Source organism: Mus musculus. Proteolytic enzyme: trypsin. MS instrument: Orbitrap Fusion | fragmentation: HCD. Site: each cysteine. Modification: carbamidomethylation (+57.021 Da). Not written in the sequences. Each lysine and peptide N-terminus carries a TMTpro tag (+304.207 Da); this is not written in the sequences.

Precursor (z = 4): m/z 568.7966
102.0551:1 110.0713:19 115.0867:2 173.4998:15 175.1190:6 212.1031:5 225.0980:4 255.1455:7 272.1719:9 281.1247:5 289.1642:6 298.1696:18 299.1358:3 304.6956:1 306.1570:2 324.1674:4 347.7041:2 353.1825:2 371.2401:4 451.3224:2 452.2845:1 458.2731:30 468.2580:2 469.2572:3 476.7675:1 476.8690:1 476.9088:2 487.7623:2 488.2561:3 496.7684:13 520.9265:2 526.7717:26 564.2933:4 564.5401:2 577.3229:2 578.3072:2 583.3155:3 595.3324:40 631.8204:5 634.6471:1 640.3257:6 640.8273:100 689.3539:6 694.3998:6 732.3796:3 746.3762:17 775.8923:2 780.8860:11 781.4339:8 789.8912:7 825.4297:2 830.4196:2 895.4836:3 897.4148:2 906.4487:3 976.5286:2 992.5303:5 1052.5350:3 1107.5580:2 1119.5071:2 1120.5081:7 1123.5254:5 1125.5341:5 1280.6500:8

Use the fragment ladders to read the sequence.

For the precursor at m/z 568.7966 in charge state 4+, the neutral mass is 2271.157 Da.

The y ladder begins at 19.018 (water plus a proton) and is read from the C-terminus:
y1 175.1190: +156.1012 = R
y2 272.1719: +97.0529 = P
y3 371.2401: +99.0682 = V
y4 458.2731: +87.0330 = S
y5 595.3324: +137.0593 = H
y6 694.3998: +99.0674 = V
y7 781.4339: +87.0341 = S
y8 895.4836: +114.0497 = N
y9 992.5303: +97.0467 = P
y10 1107.5580: +115.0277 = D
Last y ion to MH+: 1164.61 = a gap, left open

Stepping through the b ions from the N-terminus, beginning from a proton (1.007):
b1 452.2845: +451.2772 = F with the terminal +304.21
b(n) 1052.5350: +600.2505 = a gap, left open
b(n) 1280.6500: +228.1150 = a mass that would fit D + L/I, or E + V

Between the cleavages of b 1052.5350 and y 1107.5580, by the precursor mass: 113.08 = L/I

From these steps alone: F[600.2505 Da]LDPNSVHSVPR. L = Leu or Ile.

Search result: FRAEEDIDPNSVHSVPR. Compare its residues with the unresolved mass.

600.2505 Da is RAEED, whose residues add up to 600.250.
Calculated mass 2271.157 Da; observed 2271.157 Da.

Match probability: 0.99
Marked peaks: 175.1190 [y1], 272.1719 [y2], 371.2401 [y3], 458.2731 [y4], 595.3324 [y5], 298.1696 [y5++], 694.3998 [y6], 347.7041 [y6++], 781.4339 [y7], 895.4836 [y8], 992.5303 [y9], 496.7684 [y9++], 1107.5580 [y10], 452.2845 [b1], 304.6956 [b2++], 469.2572 [b5++], 1052.5350 [b6], 526.7717 [b6++], 583.3155 [b7++], 1280.6500 [b8], 640.8273 [b8++], 689.3539 [b9++], 746.3762 [b10++], 789.8912 [b11++], 634.6471 [b14+++], 255.1455 [y2-NH3], 577.3229 [y5-H2O], 578.3072 [y5-NH3], 289.1642 [y5-H2O++], 487.7623 [y9-H2O++], 488.2561 [y9-NH3++], 631.8204 [b8-H2O++], 780.8860 [b11-H2O++], 830.4196 [b12-H2O++], 564.2933 [parent-H2O++++], 564.5401 [parent-NH3++++], 212.1031 [int(PN)], 225.0980 [int(HS)], 281.1247 [int(PNS-H2O)], 299.1358 [int(PNS)], 306.1570 [int(SVH-H2O)], 324.1674 [int(SVH)], 102.0551 [Imm-E], 110.0713 [Imm-H]